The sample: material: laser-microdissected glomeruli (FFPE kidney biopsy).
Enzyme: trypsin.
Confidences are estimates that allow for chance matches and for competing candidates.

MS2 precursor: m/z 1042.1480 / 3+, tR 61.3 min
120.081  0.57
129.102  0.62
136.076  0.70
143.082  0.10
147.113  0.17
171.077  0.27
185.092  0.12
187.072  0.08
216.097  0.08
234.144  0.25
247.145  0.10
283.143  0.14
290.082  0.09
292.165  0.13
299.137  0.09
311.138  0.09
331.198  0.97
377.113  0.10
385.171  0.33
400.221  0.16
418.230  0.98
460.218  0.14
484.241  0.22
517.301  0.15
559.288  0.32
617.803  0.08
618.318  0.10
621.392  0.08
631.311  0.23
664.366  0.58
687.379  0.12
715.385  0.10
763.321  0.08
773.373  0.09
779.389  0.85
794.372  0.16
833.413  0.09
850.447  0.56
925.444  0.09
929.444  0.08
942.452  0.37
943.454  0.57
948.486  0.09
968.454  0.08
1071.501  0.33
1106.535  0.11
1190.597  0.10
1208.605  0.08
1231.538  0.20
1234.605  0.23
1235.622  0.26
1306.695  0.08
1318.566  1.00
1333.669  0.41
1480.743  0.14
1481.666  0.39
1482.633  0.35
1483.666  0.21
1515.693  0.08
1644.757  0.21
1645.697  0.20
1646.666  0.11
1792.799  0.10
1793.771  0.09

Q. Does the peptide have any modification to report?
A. Yes, it carries carbamidomethylation on C17 and deamidation on N20.

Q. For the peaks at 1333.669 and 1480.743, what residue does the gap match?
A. For a gap of 147.074, the match is phenylalanine (F), with residue mass 147.068.

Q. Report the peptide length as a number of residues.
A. Residue count: 26.

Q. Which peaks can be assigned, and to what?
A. {"imm. F": 120.081, "y1-H2O": 129.102, "imm. Y": 136.076, "y1": 147.113, "int. SP": 185.092, "int. GE": 187.072, "int. SQ": 216.097, "y2": 234.144, "int. VF": 247.145, "int. FY-CO": 283.143, "int. C[+57.0215]E": 290.082, "b2": 292.165, "int. FY": 311.138, "y3": 331.198, "int. SC[+57.0215]E": 377.113, "int. PTGE": 385.171, "y4-H2O": 400.221, "y4": 418.230, "int. PFSQ": 460.218, "int. PTGEV": 484.241, "y5": 517.301, "int. PFSQV": 559.288, "b11^2": 617.803, "int. PTGEVF": 631.311, "y6": 664.366, "y7": 779.389, "b7-NH3": 833.413, "b7": 850.447, "y8-NH3": 925.444, "y8": 942.452, "y9": 1071.501, "y10": 1231.538, "b11": 1234.605, "y11": 1318.566, "b12": 1333.669, "b13": 1480.743}

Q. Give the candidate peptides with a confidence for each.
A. YKPFSQVPTGEVFYYSC[+57.0215]EYN[+0.9840]FVSPSK
Estimated probability: 0.99
Not ruled out: none

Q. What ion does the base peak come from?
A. Assignment for m/z 1318.566: y11, i.e. the last 11 residues (SCEYNFVSPSK), charge 1+.

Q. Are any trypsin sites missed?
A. Zero missed sites.

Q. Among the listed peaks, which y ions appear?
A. y1, y2, y3, y4, y5, y6, y7, y8, y9, y10 and y11.

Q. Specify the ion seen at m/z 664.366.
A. m/z 664.366 is labelled y6, which refers to the last 6 residues (FVSPSK), charge 1+.